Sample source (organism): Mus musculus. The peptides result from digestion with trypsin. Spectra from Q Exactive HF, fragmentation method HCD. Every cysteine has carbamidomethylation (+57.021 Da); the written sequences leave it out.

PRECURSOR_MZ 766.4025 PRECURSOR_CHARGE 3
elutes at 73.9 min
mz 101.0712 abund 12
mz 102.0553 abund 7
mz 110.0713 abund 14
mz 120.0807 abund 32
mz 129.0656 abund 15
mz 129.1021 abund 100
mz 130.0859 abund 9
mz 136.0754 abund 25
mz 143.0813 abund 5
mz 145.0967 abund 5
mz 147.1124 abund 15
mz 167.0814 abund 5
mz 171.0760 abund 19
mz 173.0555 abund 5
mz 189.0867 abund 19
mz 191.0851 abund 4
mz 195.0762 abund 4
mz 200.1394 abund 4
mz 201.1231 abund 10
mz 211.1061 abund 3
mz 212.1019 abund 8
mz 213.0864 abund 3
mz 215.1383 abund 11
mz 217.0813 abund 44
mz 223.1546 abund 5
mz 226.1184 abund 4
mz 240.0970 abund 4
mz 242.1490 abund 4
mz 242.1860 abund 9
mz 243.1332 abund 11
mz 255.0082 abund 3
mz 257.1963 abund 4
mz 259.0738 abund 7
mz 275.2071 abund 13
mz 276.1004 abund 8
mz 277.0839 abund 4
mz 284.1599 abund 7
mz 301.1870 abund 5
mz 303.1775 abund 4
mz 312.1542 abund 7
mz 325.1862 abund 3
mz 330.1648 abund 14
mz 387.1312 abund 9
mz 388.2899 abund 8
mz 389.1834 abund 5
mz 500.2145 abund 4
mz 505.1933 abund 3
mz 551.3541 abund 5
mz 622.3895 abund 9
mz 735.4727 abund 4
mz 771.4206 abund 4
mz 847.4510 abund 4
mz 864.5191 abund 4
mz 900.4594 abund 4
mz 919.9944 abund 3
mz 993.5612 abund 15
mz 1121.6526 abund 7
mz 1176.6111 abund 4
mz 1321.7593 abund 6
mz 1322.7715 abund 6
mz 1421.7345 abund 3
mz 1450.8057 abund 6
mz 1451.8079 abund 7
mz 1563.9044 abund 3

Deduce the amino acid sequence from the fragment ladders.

With a charge of 3+, the precursor at m/z 766.4025 amounts to 2296.186 Da as a neutral molecule.

y series (read from the C-terminus; start 19.018, water plus a proton):
y1 147.1124: +128.0946 = K
y2 275.2071: +128.0947 = K
y3 388.2899: +113.0828 = L/I
y4 551.3541: +163.0642 = Y
y5 622.3895: +71.0354 = A
y6 735.4727: +113.0832 = L/I
y7 864.5191: +129.0464 = E
y8 993.5612: +129.0421 = E
y9 1121.6526: +128.0914 = K
y11 1321.7593: +200.1067 = a gap, perhaps L/I + S, or T + V
y12 1450.8057: +129.0464 = E
y13 1563.9044: +113.0987 = L/I
Whole peptide (MH+) minus the last y ion: 733.29 = a gap that this step does not resolve

b series, read from the N-terminus, starting from a proton (1.007):
b2 217.0813: +216.0740 = a gap, perhaps D + T, or E + S
b3 330.1648: +113.0835 = L/I

b 330.1648 plus y 1563.9044 differs from the neutral mass plus two protons by 404.13 = a gap that this step does not resolve

These steps get as far as (216.0740 Da)L(404.13 Da)LE(200.1067 Da)KEELAYLKK, leaving the gaps open. Leu and Ile weigh the same, so both are written L.

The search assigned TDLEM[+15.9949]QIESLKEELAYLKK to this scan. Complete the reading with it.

TD accounts for the 216.0740 gap (calc. 216.075).
EM[+15.9949]Q accounts for the 404.13 gap (calc. 404.137).
SL accounts for the 200.1067 gap (calc. 200.116).
Its calculated mass is 2296.187 Da, and the precursor gives 2296.186.

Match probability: 0.99
Fragment annotation: y1-18 (129.1021); b2 (217.0813); immonium Y (136.0754); a2 (189.0867); y1 (147.1124); y8 (993.5612); b3 (330.1648); y2 (275.2071); immonium Q (101.0712); y1-17 (130.0859); y5 (622.3895); y3 (388.2899); b3-18 (312.1542); y9 (1121.6526); y12 iso1 (1451.8079); immonium E (102.0553); y11 iso1 (1322.7715); y12 (1450.8057); y11 (1321.7593); y4 (551.3541); int(M[+15.9949]QI) (389.1834); y6 (735.4727); y7 (864.5191); y2-18 (257.1963); int(DLEM[+15.9949]) (505.1933); y15(2+) (919.9944); y13 (1563.9044)